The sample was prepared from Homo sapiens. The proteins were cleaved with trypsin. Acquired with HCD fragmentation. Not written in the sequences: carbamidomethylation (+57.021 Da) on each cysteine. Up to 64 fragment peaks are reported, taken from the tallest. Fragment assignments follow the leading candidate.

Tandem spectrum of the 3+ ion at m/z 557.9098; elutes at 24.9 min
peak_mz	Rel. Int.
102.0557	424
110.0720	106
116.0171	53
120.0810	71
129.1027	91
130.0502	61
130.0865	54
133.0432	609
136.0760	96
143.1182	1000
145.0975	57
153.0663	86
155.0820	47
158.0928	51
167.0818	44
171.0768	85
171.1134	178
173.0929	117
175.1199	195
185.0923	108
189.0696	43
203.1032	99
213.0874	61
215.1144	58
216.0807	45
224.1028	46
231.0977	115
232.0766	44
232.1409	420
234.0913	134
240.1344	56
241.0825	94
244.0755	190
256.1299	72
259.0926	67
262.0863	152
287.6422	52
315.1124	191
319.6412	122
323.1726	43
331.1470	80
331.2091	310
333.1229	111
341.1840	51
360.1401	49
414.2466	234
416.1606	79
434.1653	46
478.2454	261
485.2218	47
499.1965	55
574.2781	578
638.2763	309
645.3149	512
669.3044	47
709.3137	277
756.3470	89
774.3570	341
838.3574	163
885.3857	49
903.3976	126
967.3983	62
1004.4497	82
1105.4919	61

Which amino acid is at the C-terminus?
Arginine [R].

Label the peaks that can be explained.
a(2) = 143.1182; C(cam) immonium = 133.0432; y(5)-CH4SO = 574.2781; y(6)-CH4SO = 645.3149; E immonium = 102.0557; y(2) = 232.1409; y(7)-CH4SO = 774.3570; y(3) = 331.2091; y(5) = 638.2763; y(6) = 709.3137; y(4) = 478.2454; y(4)-CH4SO = 414.2466; y(1) = 175.1199; internal-CTA-H2O = 315.1124; b(2) = 171.1134; y(7) = 838.3574; y(8)-CH4SO = 903.3976; y(5)++ = 319.6412; internal-CTA = 333.1229; y(9)-CH4SO = 1004.4497; b(3) = 331.1470; y(8) = 967.3983; y(10)-CH4SO = 1105.4919; y(2)-NH3 = 215.1144; y(5)-CH4SO++ = 287.6422; y(1)-NH3 = 158.0928; internal-TEE = 360.1401; b(5)-H2O = 485.2218

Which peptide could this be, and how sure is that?
GICTATTEEACM(+15.99)VGR
Confidence: 99%